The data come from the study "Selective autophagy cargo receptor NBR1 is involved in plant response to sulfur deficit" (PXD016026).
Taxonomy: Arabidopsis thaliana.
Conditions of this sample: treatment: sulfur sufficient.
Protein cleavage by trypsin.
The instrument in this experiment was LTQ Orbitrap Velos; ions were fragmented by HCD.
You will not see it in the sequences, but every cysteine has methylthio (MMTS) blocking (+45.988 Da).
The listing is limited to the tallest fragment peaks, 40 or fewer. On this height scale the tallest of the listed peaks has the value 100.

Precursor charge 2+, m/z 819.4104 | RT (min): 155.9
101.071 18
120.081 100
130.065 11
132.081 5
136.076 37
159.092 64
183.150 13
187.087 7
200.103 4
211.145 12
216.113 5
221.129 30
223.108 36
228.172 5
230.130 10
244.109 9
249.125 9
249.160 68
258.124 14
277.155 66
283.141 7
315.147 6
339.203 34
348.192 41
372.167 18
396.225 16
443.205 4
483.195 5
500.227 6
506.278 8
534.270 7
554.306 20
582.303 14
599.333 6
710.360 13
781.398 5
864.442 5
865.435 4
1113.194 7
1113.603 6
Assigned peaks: imm(Q) 101.071 | imm(F) 120.081 | imm(Y) 136.076 | imm(W) 159.092 | internal PL-CO 183.150 | internal QA 200.103 | internal PL 211.145 | internal GW-CO 216.113 | internal TF-CO 221.129 | y2 223.108 | internal AW-CO 230.130 | internal GW 244.109 | internal TF 249.125 | a2 249.160 | internal AW 258.124 | b2 277.155 | internal WQ 315.147 | internal PLQ 339.203 | b3 348.192 | internal QGW 372.167 | internal PLQG 396.225 | internal GWQA 443.205 | internal QGWQ 500.227 | a4 506.278 | b4 534.270 | internal PLQGW 582.303 | internal PLQGWQ 710.360
Candidates:
  YIAWPLQGWQATFG: 55%